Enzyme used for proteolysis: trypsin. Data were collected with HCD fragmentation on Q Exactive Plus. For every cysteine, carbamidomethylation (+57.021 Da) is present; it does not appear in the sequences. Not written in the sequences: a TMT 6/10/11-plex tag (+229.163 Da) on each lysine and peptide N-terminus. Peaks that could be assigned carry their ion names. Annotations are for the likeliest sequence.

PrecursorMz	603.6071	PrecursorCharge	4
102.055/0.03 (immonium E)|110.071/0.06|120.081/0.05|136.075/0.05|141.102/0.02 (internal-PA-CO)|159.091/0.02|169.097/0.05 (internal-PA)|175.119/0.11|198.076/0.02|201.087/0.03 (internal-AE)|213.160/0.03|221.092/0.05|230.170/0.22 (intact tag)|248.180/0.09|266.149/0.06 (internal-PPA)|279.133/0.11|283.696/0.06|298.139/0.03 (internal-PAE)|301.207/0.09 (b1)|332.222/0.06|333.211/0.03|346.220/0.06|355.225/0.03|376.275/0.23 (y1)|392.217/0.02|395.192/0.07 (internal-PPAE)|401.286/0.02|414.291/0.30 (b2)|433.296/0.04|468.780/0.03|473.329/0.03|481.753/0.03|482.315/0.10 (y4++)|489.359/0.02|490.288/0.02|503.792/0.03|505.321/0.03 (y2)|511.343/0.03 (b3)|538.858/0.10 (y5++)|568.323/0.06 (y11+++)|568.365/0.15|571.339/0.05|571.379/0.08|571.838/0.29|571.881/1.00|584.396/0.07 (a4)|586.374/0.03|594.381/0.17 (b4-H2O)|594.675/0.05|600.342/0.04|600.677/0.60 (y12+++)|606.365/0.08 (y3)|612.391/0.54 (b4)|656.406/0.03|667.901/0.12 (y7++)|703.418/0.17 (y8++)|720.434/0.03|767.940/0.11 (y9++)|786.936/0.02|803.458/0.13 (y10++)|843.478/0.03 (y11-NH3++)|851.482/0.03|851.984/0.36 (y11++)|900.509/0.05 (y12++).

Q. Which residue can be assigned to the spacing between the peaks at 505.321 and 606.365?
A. The spacing comes out at 101.044. That corresponds to threonine (T), residue mass 101.048.

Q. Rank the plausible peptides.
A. ALPTPPAEAEELKTEK (very high, 99%)

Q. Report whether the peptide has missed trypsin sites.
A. The missed-cleavage count is 1, with no cut after K13.

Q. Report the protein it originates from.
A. Protein RecA (recA, A0ABX6NL52), residues 337 to 352.